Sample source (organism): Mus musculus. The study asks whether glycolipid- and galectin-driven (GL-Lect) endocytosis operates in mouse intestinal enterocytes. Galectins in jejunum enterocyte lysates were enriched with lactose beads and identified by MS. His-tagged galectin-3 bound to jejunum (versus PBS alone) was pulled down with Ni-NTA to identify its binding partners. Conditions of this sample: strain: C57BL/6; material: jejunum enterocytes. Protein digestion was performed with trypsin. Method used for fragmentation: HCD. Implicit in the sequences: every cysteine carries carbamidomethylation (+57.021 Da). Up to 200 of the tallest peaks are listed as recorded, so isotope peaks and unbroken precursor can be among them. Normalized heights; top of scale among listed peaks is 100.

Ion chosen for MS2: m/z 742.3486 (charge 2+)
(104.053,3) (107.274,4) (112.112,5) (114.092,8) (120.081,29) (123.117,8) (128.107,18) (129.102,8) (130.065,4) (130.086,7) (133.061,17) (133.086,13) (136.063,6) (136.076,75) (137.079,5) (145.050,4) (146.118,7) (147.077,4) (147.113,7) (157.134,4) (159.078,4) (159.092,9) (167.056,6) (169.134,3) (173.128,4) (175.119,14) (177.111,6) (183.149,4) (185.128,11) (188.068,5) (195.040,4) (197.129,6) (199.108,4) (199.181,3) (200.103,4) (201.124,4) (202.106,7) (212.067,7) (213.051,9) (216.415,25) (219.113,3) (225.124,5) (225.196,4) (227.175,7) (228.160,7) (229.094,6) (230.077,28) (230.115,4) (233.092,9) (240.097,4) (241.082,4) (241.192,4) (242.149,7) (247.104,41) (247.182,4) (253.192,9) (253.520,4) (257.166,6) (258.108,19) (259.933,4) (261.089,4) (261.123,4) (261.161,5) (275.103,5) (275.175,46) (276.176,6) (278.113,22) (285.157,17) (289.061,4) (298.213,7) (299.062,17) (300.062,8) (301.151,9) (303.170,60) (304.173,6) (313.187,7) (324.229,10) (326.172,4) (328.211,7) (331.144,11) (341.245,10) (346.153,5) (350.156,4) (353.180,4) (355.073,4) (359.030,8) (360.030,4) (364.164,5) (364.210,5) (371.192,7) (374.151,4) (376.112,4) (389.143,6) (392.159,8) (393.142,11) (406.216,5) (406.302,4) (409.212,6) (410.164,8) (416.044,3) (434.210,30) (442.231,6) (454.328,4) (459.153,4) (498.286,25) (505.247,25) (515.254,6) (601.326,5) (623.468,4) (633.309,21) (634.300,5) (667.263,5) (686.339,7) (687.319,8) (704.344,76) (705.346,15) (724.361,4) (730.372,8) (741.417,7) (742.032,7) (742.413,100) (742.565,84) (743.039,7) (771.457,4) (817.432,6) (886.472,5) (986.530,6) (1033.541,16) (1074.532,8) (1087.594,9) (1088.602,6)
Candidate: [Acetyl]-LFMAQALQEYNN, probability 85%
PTMs: acetylation on the N-terminus
Elemental formula: C66H98N16O21S
Calculated monoisotopic mass: 1482.6813 Da
Mass error: +0.9 ppm
Matched intensity: 49%
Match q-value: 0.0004
Interpreted peaks: y1 (133.061), y2 (247.104), y3 (410.164), y5 (667.263), b2 (303.170), b3 (434.210), b4 (505.247), b5 (633.309), b6 (704.344), b7 (817.432), b9 (1074.532), y2-H2O (229.094), y2-NH3 (230.077), y3-H2O (392.159), y3-NH3 (393.142), b2-H2O (285.157), b6-H2O (686.339), b6-NH3 (687.319), a1 (128.107), a2 (275.175), a3 (406.216), internal AL-CO (157.134), internal AL (185.128), internal AQ (200.103), internal QE-CO (230.115), internal QE-H2O (240.097), internal LQ (242.149), internal QE (258.108), internal YN (278.113), internal QAL (313.187), internal MAQ (331.144), internal FMA (350.156), internal LQE-H2O (353.180), internal LQE (371.192), internal ALQE (442.231), imm(M) (104.053), imm(F) (120.081), imm(Y) (136.076), imm(Y) iso1 (137.079), a2 iso1 (276.176), b2 iso1 (304.173), b6 iso1 (705.346)